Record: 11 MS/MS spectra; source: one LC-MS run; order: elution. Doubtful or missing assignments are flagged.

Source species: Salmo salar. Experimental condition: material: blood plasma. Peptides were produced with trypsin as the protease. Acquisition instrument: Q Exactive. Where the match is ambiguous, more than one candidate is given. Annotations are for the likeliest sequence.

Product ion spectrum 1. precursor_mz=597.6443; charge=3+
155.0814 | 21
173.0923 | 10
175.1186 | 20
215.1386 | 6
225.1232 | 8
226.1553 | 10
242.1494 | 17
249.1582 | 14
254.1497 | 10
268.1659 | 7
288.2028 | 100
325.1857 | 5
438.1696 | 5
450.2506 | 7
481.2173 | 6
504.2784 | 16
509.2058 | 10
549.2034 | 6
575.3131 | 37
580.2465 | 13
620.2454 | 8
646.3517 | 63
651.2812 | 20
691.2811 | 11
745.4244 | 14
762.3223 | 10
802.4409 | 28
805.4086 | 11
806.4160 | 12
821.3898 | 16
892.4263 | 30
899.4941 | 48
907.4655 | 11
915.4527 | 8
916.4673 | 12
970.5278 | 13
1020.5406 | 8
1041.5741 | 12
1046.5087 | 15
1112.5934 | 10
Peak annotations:
y1 +R 175.1186
y2 +L 288.2028
y4 +TD 504.2784
y5 +A 575.3131
y6 +A 646.3517
y7 +V 745.4244
y8 +G 802.4409
y9 +P 899.4941
y9^2 450.2506
y10 +A 970.5278
y11 +A 1041.5741
b2 +LQ 242.1494
b8 821.3898
b9 +A 892.4263
b11 +PG 1046.5087
b2-NH3 225.1232
int. PG 155.0814
int. AT 173.0923
int. PGV 254.1497
int. APGV 325.1857
int. GNEH 438.1696
Best candidate: LQGNEHAAAPGVAATDLR
Certainty: very strong
From protein: Intelectin (LOC106572192, A0A1S3MFB1)

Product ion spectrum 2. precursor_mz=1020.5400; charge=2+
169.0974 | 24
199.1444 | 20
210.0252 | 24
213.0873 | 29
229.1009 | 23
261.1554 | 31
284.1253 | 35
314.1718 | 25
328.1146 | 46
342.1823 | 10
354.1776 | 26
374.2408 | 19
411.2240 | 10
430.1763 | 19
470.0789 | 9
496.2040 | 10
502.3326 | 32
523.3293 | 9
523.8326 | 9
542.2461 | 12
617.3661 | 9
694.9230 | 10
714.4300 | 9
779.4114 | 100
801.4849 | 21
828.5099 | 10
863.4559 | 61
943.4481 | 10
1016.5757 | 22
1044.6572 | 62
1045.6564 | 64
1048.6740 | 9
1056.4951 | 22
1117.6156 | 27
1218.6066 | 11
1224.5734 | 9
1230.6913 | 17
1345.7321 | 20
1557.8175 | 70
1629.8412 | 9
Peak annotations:
y2 +NK 261.1554
y3 +L 374.2408
y4 +K 502.3326
y5 +D 617.3661
y7 +AL 801.4849
y9 +SQ 1016.5757
y10 +T 1117.6156
y12 +DL 1345.7321
y14 +PD 1557.8175
y14^2 779.4114
y16^2 +PA 863.4559
b2 +VV 199.1444
b3 +D 314.1718
b4 +P 411.2240
int. PA 169.0974
int. DP 213.0873
int. DPA 284.1253
int. PDD 328.1146
int. PAPDD 496.2040
int. PDDLT 542.2461
Best candidate: VVDPAPDDLTSQALDKLNK with an M+1 precursor
Certainty: very strong

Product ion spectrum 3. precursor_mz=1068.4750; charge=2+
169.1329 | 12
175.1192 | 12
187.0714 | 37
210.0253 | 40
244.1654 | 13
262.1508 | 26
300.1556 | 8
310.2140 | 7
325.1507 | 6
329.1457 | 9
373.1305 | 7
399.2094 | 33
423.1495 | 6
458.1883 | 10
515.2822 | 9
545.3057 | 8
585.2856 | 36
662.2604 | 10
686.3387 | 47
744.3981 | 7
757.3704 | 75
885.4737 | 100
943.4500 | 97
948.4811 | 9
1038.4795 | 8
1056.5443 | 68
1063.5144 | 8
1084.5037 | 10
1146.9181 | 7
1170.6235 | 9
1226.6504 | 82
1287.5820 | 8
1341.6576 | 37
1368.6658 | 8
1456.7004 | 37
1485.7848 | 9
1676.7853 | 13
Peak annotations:
y1 +R 175.1192
y2 +S 262.1508
y3 +H 399.2094
y4 +W 585.2856
y5 +T 686.3387
y6 +A 757.3704
y7 +W 943.4500
y8 +I 1056.5443
y10 +GI 1226.6504
y11 +N(deam) 1341.6576
y12 +D 1456.7004
y14 +GY 1676.7853
b2 +DA 187.0714
b4 +GE 373.1305
int. SGYD 423.1495
Best candidate: DAGESGYDN(deam)GIIWATWHSR
Certainty: very strong

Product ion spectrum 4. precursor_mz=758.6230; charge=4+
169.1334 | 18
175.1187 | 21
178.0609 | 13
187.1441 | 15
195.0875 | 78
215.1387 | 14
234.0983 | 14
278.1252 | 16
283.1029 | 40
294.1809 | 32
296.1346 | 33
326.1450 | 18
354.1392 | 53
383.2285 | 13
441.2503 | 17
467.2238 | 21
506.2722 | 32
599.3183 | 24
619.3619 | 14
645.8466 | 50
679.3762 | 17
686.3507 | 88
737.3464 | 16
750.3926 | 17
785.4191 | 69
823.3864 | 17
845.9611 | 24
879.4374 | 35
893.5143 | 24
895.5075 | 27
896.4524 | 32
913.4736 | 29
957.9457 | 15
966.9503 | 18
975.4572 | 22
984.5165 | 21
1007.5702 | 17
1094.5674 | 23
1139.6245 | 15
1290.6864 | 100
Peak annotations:
y2 +FK 294.1809
y3 +F 441.2503
y5 +SA 599.3183
y6 +S 686.3507
y7 +V 785.4191
y8 +Q 913.4736
y9 +A 984.5165
b2 +GH 195.0875
b3 +T 296.1346
b6 +FFF 737.3464
b17^2 975.4572
y8-NH3 896.4524
b3-H2O 278.1252
b17-NH3^2 966.9503
Best candidate: GHTFFFKGDHLWNGFTGPAQVSSAFFK with an M+1 precursor
Certainty: moderate
Also possible: GHTFFFKGDHLWN(deam)GFTGPAQVSSAFFK [very weak]
From protein: Hemopexin (hpxb, A0A1S3MVQ2)

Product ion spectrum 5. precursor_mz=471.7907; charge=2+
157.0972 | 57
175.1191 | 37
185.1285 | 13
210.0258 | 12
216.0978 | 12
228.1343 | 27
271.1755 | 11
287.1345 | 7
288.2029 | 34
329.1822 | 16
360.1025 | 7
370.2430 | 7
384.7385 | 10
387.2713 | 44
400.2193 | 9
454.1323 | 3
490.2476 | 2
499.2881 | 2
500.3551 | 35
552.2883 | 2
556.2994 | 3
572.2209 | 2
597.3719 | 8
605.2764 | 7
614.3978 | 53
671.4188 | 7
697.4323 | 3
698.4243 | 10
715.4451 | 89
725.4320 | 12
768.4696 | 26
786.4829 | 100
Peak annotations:
y1 +R 175.1191
y2 +I 288.2029
y3 +V 387.2713
y4 +L 500.3551
y5 +N 614.3978
y6 +T 715.4451
y7 +A 786.4829
b1 +(carb)-L 157.0972
b2 +A 228.1343
b3 +T 329.1822
y2-NH3 271.1755
y3-NH3 370.2430
y5-NH3 597.3719
y6-H2O 697.4323
y6-NH3 698.4243
y7-H2O^2 384.7385
int. TN 216.0978
int. ATN 287.1345
int. ATNL 400.2193
Best candidate: (carb)-LATNLVIR
Certainty: weak
Also possible: (carb)-LATNLVLR [weak]

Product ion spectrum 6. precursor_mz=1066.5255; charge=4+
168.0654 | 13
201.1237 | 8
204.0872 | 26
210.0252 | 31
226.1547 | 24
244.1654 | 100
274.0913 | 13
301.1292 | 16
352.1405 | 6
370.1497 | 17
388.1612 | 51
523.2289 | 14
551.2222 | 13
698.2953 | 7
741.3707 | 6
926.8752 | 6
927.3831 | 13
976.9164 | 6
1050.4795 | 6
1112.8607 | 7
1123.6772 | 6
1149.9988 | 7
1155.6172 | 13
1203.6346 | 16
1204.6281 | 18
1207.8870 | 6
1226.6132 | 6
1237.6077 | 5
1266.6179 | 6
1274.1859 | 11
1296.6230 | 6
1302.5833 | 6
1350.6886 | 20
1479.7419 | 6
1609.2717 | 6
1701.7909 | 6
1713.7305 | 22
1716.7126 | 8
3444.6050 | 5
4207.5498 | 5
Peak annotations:
y2 +PK 244.1654
y10 1123.6772
y21^2 1155.6172
y33^3 1237.6077
b3 +YSH 388.1612
b4 +Y 551.2222
b5 +F 698.2953
b15^2 926.8752
y2-H2O 226.1547
b3-H2O 370.1497
a4 523.2289
b15^2+i 927.3831
Best candidate: YSHYFTMDNGEQEIHVFAQVNGEVNLDALREPISIPK with an M+2 precursor
Certainty: very weak
Also possible: YSHYFTMDN(deam)GEQEIHVFAQVNGEVNLDALREPISIPK with an M+1 precursor [very weak]

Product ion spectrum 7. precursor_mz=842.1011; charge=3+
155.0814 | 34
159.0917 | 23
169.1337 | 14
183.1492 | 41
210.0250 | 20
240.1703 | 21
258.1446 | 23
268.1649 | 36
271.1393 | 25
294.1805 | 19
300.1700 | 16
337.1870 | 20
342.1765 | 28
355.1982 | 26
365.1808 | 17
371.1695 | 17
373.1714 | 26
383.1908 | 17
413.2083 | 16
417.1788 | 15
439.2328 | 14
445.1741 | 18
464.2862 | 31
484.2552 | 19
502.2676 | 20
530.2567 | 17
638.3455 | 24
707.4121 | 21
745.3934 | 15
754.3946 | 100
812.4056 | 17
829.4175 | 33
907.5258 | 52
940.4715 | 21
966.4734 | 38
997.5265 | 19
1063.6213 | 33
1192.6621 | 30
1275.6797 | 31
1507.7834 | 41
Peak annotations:
y2 +FK 294.1805
y4 +GL 464.2862
y6 +KD 707.4121
y8 +SL 907.5258
y10 +GV 1063.6213
y11 +E 1192.6621
y14 +PSM 1507.7834
y14^2 754.3946
y18^2 940.4715
b4 417.1788
b5 +I 530.2567
y14-H2O^2 745.3934
a5 502.2676
int. ISG 258.1446
int. GPI 268.1649
int. SGLD 373.1714
int. DGPI 383.1908
int. PSME 445.1741
Best candidate: FDGPIISGLDPSMEGVSLKDGLFK with an M+2 precursor
Certainty: strong
From protein: Complement C1q subcomponent subunit B (C1QB, C0HBS7)

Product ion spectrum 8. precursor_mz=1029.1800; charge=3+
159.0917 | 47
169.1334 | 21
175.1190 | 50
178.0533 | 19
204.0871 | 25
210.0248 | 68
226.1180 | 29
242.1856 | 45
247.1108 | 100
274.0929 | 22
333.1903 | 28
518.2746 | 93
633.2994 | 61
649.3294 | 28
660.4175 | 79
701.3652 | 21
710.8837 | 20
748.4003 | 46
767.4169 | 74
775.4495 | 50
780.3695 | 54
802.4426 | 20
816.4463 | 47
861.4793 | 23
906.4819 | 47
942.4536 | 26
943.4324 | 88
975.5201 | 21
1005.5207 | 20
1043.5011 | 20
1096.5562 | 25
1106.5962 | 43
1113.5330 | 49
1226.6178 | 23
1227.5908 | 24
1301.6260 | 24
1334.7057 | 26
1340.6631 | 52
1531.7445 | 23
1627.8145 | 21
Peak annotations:
y1 +R 175.1190
y5 660.4175
y6 +D 775.4495
y7 +M 906.4819
y9 +TV 1106.5962
y11 +DL 1334.7057
y20^2 1096.5562
b3-H2O 226.1180
Best candidate: VGSEENIYLESSVGGEVDLTVMDFPLKR with an M+2 precursor
Certainty: moderate
Also possible: VGSEEN(deam)IYLESSVGGEVDLTVMDFPLKR with an M+1 precursor [very weak]
From protein: Complement C3 (LOC106569365, A0A1S3LZ12)

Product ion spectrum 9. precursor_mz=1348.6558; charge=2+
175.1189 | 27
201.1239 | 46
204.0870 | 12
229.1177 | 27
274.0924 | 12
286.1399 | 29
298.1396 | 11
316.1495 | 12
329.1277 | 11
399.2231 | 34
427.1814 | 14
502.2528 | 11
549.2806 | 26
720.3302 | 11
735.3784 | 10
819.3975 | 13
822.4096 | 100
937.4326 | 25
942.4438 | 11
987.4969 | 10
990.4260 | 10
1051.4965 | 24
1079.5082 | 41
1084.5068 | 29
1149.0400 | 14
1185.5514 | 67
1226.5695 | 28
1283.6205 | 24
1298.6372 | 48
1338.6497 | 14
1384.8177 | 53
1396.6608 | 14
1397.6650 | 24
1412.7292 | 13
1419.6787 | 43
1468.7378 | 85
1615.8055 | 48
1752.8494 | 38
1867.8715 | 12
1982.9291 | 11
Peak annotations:
y1 +R 175.1189
y4 +STW 549.2806
y6 +SV 735.3784
y7 +S 822.4096
y8 +D 937.4326
y9 +F 1084.5068
y10 +T 1185.5514
y11 +I 1298.6372
y13 +GL 1468.7378
y14 +F 1615.8055
y15 +H 1752.8494
y16 +D 1867.8715
y17 +D 1982.9291
b4 399.2231
b9 942.4438
b10 +H 1079.5082
b11 +F 1226.5695
b13 +GL 1396.6608
precursor-H2O^2 1338.6497
int. DL-CO 201.1239
int. DL 229.1177
int. LGD 286.1399
b13+i 1397.6650
Best candidate: ILGDLAEDDHFGLITFDSSVSTWR with an M+2 precursor
Certainty: very strong
From protein: Inter-alpha-trypsin inhibitor heavy chain H3 isoform X1 (LOC106565161, A0A1S3L906)

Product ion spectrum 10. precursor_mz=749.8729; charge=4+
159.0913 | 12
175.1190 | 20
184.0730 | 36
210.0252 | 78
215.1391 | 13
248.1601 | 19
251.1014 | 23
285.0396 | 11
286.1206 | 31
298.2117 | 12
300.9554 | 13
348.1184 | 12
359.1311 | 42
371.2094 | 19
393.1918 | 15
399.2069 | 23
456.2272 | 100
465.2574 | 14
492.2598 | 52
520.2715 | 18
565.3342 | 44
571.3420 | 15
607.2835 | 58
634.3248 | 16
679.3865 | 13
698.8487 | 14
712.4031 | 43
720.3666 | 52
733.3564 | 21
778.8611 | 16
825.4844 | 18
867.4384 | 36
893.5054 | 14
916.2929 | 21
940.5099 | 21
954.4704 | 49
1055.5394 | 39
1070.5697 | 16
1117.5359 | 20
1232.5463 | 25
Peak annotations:
y2 +TK 248.1601
y5 +GFL 565.3342
y6 +F 712.4031
y7 +L 825.4844
y8 +D 940.5099
y9 +D 1055.5394
b9^2 520.2715
b11^2 +ID 634.3248
b12^2 +E 698.8487
b13^2 +C(cam) 778.8611
Best candidate: KHGITIM(ox)NQIDEC(cam)VGNLDDLFGFLTK with an M+2 precursor
Certainty: moderate
Also possible: KHGITIM(ox)NQIDEC(cam)VGN(deam)LDDLFGFLTK with an M+1 precursor [very weak]; KH(ox)GITIMNQIDEC(cam)VGNLDDLFGFLTK with an M+2 precursor [very weak]
From protein: Alpha-globin (Q91990)

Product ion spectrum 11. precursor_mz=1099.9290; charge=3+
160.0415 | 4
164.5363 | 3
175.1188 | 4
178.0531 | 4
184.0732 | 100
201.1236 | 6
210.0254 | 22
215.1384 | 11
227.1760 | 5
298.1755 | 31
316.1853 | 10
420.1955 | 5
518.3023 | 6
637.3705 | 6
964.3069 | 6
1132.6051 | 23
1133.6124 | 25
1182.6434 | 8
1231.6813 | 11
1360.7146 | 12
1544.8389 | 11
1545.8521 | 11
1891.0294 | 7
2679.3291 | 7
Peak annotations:
y1 +R 175.1188
y5 637.3705
y10 1132.6051
y11 +V 1231.6813
y12 +E 1360.7146
y14 +AL 1544.8389
b3 +TTL 316.1853
y4-H2O 518.3023
b3-H2O 298.1755
y10+i 1133.6124
y14+i 1545.8521
Best candidate: TTLLESGSVGLVTFTLMALEVGSHTLTFTLR with an M+3 precursor
Certainty: weak